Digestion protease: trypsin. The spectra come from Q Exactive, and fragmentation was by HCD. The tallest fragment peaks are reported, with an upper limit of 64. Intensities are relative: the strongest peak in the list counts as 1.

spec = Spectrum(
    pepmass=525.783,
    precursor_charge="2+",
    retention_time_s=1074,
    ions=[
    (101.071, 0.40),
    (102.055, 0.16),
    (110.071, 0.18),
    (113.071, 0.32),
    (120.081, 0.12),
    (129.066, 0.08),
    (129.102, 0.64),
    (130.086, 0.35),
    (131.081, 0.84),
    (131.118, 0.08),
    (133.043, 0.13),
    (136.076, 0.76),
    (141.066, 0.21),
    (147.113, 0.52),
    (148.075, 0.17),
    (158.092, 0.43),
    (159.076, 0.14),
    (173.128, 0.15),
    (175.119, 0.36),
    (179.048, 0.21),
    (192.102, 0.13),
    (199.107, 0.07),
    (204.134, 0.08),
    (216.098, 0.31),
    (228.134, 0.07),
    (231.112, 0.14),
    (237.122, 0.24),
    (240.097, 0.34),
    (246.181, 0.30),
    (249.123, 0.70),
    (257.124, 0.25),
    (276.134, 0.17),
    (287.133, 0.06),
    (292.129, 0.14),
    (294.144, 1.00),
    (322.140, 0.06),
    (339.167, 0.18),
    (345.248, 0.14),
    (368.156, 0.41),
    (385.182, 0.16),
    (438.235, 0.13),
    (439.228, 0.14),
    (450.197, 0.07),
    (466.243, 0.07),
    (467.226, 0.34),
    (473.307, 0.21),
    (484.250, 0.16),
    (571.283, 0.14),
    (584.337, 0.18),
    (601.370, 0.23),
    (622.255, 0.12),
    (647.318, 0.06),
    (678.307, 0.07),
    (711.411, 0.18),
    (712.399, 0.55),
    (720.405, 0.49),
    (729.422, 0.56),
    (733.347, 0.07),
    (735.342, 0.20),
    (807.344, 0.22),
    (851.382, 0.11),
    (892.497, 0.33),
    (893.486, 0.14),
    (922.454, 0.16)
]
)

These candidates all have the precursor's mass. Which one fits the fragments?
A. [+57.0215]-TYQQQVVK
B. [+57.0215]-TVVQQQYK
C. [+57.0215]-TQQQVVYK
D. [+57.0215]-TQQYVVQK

Option A. How many b and y ions does each candidate match? 10 for A, 4 for B, 4 for C and 5 for D.

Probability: 85%
Ion assignments: 101.071: Imm-Q, 129.102: y1-18, 130.086: y1-17, 131.081: a1, 136.076: Imm-Y, 147.113: y1, 159.076: b1, 246.181: y2, 294.144: a2, 322.140: b2, 345.248: y3, 385.182: int QQQ, 438.235: y7-17^2, 450.197: b3, 473.307: y4, 484.250: int QQQV, 584.337: y5-17, 601.370: y5, 712.399: y6-17, 729.422: y6, 892.497: y7